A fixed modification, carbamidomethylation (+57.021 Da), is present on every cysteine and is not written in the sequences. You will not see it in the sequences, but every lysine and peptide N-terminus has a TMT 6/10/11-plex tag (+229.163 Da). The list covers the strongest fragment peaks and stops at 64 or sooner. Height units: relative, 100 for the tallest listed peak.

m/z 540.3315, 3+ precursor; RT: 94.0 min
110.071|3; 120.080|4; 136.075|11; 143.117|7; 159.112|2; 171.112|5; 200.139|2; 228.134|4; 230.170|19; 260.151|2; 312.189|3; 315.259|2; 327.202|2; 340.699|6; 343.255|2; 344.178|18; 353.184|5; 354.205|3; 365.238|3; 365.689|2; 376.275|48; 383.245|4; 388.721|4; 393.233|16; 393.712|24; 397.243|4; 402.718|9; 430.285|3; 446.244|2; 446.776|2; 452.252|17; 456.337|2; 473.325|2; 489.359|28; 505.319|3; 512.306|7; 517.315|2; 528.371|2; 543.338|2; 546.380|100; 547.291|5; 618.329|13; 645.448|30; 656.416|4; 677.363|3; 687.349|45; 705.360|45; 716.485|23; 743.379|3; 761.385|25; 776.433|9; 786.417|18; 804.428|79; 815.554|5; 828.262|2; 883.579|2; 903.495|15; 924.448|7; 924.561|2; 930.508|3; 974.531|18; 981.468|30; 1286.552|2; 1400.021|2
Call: DTTASVVAVGLK
Confidence in the match: 99%
Mods: only the fixed ones
Elemental formula: C66[13C]8H129N15[15N]2O22
Precursor mass error: +1.2 ppm
Matched intensity: 68%
Backbone bonds with an ion: 10 of 11
Order not fixed by the main ion series: D1-T2
Peak assignments:
y1 +K	376.275
y2 +L	489.359
y3 +G	546.380
y4 +V	645.448
y5 +A	716.485
y6 +V	815.554
b2 +DT	446.244
b3 +T	547.291
b4 +A	618.329
b5 +S	705.360
b6 +V	804.428
b7 +V	903.495
b8 +A	974.531
y3-H2O	528.371
b5-H2O	687.349
b6-H2O	786.417
a5	677.363
a6	776.433
int(VA-CO)	143.117
int(VA)	171.112
int(AVG)	228.134
int(VAVG)	327.202
intact tag	230.170

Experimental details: Taxonomy: Felis catus. Sample details: material: kidney medulla. enzyme=trypsin. Instrument | Orbitrap Fusion Lumos.